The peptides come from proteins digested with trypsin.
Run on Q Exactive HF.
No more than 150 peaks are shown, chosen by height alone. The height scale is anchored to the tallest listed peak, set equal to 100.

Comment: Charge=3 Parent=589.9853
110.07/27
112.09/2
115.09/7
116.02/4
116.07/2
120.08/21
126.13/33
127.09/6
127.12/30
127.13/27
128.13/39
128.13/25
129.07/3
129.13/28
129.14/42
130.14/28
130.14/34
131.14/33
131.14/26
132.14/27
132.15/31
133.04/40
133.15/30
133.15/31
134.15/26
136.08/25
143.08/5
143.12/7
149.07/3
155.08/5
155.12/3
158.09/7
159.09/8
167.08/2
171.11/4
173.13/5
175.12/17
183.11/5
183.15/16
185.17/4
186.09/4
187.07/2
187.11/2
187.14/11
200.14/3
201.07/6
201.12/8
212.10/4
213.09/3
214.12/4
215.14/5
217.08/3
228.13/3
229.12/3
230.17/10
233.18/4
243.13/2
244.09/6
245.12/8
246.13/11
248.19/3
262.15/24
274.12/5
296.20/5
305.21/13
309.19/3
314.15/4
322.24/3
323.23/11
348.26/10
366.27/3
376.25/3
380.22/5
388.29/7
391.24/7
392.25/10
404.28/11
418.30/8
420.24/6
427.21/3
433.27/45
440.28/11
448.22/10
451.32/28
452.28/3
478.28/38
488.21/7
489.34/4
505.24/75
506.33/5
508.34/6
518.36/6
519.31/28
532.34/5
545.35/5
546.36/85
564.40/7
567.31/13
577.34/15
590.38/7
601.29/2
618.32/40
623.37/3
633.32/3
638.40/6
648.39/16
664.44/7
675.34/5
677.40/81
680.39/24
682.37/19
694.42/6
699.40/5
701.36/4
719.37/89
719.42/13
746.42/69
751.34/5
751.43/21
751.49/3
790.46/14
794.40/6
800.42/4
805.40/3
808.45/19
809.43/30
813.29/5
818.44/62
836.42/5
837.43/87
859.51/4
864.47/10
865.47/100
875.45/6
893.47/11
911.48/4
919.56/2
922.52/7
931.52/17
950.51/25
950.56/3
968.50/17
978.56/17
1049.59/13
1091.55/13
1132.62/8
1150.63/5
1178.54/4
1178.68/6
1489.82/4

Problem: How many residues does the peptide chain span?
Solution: A total of 13 residues.

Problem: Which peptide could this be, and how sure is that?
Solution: [TMTpro]-QLMC[Carbamidomethyl]IVTLGGESR [0.99]

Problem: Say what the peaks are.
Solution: 175.12 y1, 262.15 y2, 448.22 y4, 505.24 y5, 618.32 y6, 719.37 y7, 818.44 y8, 931.52 y9, 1091.55 y10, 433.27 b1, 546.36 b2, 677.40 b3, 837.43 b4, 950.51 b5, 1150.63 b7, 158.09 y1-NH3, 245.12 y2-NH3, 488.21 y5-NH3, 601.29 y6-NH3, 701.36 y7-H2O, 800.42 y8-H2O, 1132.62 b7-H2O, 518.36 a2, 809.43 a4, 922.52 a5, 143.12 LG-CO internal, 171.11 LG internal, 173.13 VT-CO internal, 183.11 VT-H2O internal, 187.07 GE internal, 187.14 TL-CO internal, 201.12 VT internal, 215.14 TL internal, 217.08 ES internal, 228.13 LGG internal, 244.09 GGE internal, 246.13 C[Carbamidomethyl]I-CO internal, 274.12 C[Carbamidomethyl]I internal, 112.09 imm. R-NH3, 133.04 imm. C(cam), 305.21 intact tag, 126.13 tag reporter, 127.12 tag reporter, 127.13 tag reporter, 128.13 tag reporter, 128.13 tag reporter, 129.13 tag reporter, 129.14 tag reporter, 130.14 tag reporter, 130.14 tag reporter, 131.14 tag reporter, 131.14 tag reporter, 132.14 tag reporter, 132.15 tag reporter, 133.15 tag reporter, 133.15 tag reporter, 134.15 tag reporter

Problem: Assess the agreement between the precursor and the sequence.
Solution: With a calculated m/z of 589.9854, the error comes to -0.2 ppm.

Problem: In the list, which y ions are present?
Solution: y1, y2, y4, y5, y6, y7, y8, y9 and y10.